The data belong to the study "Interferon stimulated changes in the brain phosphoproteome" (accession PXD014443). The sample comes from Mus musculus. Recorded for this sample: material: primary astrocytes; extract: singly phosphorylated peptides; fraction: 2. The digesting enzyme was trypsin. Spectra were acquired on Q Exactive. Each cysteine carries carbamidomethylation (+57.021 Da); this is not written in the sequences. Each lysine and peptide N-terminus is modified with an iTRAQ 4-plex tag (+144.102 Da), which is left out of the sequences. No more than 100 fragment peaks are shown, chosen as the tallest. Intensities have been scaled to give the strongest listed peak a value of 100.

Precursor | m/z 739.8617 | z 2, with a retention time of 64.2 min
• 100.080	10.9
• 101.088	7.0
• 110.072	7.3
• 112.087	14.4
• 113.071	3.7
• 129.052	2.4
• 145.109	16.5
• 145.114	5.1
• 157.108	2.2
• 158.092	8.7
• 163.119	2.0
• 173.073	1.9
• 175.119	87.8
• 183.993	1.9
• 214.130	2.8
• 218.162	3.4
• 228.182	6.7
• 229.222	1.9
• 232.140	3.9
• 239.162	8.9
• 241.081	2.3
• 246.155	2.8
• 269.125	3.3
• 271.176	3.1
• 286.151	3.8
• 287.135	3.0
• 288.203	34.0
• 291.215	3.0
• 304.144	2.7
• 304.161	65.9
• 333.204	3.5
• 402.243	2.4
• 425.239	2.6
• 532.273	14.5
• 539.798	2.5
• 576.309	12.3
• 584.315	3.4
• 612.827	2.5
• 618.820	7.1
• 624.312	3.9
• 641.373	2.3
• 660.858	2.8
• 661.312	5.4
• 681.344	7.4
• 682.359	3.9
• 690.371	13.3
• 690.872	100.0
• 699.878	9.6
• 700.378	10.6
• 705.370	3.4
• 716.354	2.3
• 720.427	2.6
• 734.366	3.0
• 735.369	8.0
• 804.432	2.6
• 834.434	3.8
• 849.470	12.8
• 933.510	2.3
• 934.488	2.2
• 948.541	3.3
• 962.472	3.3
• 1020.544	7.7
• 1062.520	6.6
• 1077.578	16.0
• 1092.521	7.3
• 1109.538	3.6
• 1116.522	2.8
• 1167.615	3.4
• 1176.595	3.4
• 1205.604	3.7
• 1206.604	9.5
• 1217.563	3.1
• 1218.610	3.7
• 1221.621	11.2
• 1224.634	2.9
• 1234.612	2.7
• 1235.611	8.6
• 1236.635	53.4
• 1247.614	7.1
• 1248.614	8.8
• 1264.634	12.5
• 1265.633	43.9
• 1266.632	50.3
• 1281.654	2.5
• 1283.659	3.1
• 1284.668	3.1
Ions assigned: 175.12: y1 +R, 304.16: y2 +E, 532.27: y4 +VE, 661.31: y5 +E, 933.51: y6 +K, 1020.54: y7 +S, 1167.62: y8 +F, 584.32: y8(2+), 157.11: y1-H2O, 158.09: y1-NH3, 286.15: y2-H2O, 287.14: y2-NH3, 720.43: b4-H3PO4, 849.47: b5-H3PO4, 425.24: b5-H3PO4(2+), 948.54: b6-H3PO4, 1077.58: b7-H3PO4, 690.87: prec-H3PO4(2+), 112.09: R-NH3 immonium, 145.11: whole tag
Sequence: S[+79.9663]FSKEVEER - 99%
Error: +2.1 ppm | Share of listed intensity explained: 44% | From protein: Eukaryotic translation initiation factor 4 gamma 1 (Eif4g1, Q6NZJ6) | Protein's organism: Mus musculus | Measured neutral mass: 1477.709 Da | Residues whose order the peaks leave open: V6-E7